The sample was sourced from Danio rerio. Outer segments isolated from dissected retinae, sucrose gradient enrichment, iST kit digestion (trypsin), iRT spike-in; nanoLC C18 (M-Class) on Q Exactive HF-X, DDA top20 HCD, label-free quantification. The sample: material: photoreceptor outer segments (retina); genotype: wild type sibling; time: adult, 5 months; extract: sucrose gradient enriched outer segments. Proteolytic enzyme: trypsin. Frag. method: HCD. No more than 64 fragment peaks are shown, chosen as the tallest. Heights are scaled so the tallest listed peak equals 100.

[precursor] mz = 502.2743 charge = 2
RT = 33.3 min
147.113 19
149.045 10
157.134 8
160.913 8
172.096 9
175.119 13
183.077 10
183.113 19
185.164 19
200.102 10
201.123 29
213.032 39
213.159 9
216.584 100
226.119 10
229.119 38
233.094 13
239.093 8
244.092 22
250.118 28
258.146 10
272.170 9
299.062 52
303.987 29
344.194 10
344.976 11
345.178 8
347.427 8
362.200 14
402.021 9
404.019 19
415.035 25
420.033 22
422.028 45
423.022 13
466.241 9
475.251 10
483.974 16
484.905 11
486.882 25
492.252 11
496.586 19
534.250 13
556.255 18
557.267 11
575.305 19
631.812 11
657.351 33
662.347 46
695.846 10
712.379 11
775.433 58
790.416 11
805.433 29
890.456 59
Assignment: IDLSNVQSK [almost certain]
Formula: C42H74N12O16
Monoisotopic mass: 1002.5346 Da
Precursor mass error: -0.5 ppm
Backbone bonds with an ion: 6 of 8
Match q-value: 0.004
Fragment annotation:
ion	m/z
y1	147.113
a2	201.123
b2	229.119
y3-18	344.194
y3-17	345.178
y3	362.200
y5	575.305
y6	662.347
y7	775.433
y8	890.456